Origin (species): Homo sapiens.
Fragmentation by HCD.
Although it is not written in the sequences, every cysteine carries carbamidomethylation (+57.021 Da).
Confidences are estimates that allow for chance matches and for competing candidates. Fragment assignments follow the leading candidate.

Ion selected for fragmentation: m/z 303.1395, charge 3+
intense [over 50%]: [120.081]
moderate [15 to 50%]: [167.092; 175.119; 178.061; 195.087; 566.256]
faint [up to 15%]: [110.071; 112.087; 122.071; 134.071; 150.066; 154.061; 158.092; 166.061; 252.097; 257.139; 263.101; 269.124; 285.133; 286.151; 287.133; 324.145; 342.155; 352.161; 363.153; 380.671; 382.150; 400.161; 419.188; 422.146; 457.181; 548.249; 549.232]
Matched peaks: 175.119 y1 +R, 419.188 y3 +DE, 566.256 y4 +F, 352.161 y5++ +H, 380.671 y6++ +G, 342.155 b3 +FGH, 158.092 y1-NH3, 286.151 y2-H2O, 287.133 y2-NH3, 548.249 y4-H2O, 549.232 y4-NH3, 324.145 b3-H2O, 167.092 int GH-CO, 195.087 int GH, 257.139 int HF-CO, 263.101 int FD, 285.133 int HF, 400.161 int HFD, 457.181 int GHFD, 110.071 immonium H, 112.087 immonium R-NH3, 120.081 immonium F
Proposed peptides:
1. FGHFDER, very strong
Theoretical neutral mass: 906.3984 Da
Error: -1.9 ppm
Bond coverage: 5 of 6
Organism: Homo sapiens